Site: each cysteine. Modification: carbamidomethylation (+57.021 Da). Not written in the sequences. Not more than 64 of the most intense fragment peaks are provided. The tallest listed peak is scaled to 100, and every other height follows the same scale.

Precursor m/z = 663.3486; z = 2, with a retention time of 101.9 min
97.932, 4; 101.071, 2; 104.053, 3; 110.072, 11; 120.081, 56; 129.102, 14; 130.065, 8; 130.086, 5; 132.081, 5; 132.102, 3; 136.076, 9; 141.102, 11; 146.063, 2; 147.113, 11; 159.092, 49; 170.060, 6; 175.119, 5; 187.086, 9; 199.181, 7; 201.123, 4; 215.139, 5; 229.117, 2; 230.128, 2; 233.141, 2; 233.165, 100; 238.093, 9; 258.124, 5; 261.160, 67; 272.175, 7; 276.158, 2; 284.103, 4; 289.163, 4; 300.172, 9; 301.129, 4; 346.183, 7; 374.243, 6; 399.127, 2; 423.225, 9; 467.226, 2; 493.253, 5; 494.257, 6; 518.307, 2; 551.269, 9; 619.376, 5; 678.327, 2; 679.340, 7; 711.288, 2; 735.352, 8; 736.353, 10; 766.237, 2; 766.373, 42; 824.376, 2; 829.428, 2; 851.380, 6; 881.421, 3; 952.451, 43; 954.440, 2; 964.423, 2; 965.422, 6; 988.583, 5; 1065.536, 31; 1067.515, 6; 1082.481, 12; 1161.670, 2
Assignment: FIIWSQGAFEK
Probability: 0.99
Mods: none
Molecular formula: C65H92N14O16
Calculated monoisotopic mass: 1324.6816 Da
Precursor mass error: +0.8 ppm
Cleavages seen: 8 of 10
Source protein: Large ribosomal subunit protein uL4 C-terminal domain-containing protein (NEMVEDRAFT_v1g237610, A7SZ61)
Position in protein: 247-257
Species: Nematostella vectensis
Neutral mass: 1324.683 Da
Order not fixed by the main ion series: F1-I2, Q6-G7
Marked peaks:
101.071: Imm-Q
120.081: Imm-F
129.102: y1-H2O
130.086: y1-NH3
147.113: y1
159.092: Imm-W
233.165: a2
261.160: b2
272.175: int(IW-CO)
276.158: y2
300.172: int(IW)
374.243: b3
423.225: y3
494.257: y4
679.340: y6
766.373: y7
952.451: y8
1065.536: y9

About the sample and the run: Sampled organism(s): Nematostella vectensis. Protein cleavage by trypsin. The instrument was Q Exactive, and the fragmentation method was HCD.